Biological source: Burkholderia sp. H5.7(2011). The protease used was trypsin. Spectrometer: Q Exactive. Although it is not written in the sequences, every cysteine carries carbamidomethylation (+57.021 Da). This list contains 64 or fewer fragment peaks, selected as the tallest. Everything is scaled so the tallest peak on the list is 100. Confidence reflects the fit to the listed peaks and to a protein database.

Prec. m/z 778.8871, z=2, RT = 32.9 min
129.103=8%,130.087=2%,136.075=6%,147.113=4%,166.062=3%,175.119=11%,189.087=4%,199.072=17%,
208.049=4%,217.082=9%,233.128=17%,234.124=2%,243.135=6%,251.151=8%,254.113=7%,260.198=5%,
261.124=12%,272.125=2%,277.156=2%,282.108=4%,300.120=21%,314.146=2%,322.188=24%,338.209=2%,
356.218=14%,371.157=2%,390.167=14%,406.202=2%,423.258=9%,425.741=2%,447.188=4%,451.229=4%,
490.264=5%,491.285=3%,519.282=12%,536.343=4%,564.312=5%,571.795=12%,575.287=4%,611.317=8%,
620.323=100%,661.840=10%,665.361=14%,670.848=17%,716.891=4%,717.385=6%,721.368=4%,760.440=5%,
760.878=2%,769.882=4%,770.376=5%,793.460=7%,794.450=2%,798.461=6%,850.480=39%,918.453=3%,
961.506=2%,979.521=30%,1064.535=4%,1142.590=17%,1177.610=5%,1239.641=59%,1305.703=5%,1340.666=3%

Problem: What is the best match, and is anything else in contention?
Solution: DTTPYEGKTLEFR
How sure: near certain
Close rivals: -

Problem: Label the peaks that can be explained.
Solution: 175.119 (y1); 322.188 (y2); 451.229 (y3); 564.312 (y4); 665.361 (y5); 793.460 (y6); 850.480 (y7); 425.741 (y7²⁺); 979.521 (y8); 490.264 (y8²⁺); 1142.590 (y9); 571.795 (y9²⁺); 1239.641 (y10); 620.323 (y10²⁺); 670.848 (y11²⁺); 721.368 (y12²⁺); 217.082 (b2); 961.506 (y8-H2O); 611.317 (y10-H2O²⁺); 661.840 (y11-H2O²⁺); 199.072 (b2-H2O); 300.120 (b3-H2O); 189.087 (a2); 769.882 (prec-H2O²⁺); 770.376 (prec-NH3²⁺); 233.128 (internal PY-CO); 243.135 (internal LE); 261.124 (internal PY); 390.167 (internal PYE); 447.188 (internal PYEG); 575.287 (internal PYEGK); 136.075 (Y immonium)